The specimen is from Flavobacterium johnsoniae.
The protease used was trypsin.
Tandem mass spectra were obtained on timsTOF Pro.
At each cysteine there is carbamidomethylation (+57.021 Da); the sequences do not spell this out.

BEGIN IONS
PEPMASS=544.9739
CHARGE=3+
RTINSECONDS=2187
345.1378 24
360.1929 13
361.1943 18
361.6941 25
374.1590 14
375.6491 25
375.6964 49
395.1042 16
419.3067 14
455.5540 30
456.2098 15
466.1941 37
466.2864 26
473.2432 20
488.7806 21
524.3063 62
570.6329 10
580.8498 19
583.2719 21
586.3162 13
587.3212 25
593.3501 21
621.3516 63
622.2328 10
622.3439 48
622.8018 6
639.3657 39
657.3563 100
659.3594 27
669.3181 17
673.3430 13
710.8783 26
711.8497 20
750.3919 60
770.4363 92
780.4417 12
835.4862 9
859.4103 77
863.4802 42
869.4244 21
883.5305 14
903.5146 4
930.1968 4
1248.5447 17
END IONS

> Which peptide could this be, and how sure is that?
VIRDHEIIAINPDK (99%)

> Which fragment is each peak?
{"375.6964": "b6++", "456.2098": "y4-NH3", "466.2864": "b4-H2O", "473.2432": "y4", "488.7806": "b8++", "524.3063": "b9++", "580.8498": "b10++", "586.3162": "y5", "593.3501": "a5", "621.3516": "b5", "657.3563": "y6", "710.8783": "y12++", "750.3919": "b6", "770.4363": "y7", "835.4862": "a7", "863.4802": "b7", "883.5305": "y8"}

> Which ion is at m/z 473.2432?
The annotation at m/z 473.2432 is y4, which stands for the last 4 residues (NPDK), charge 1+.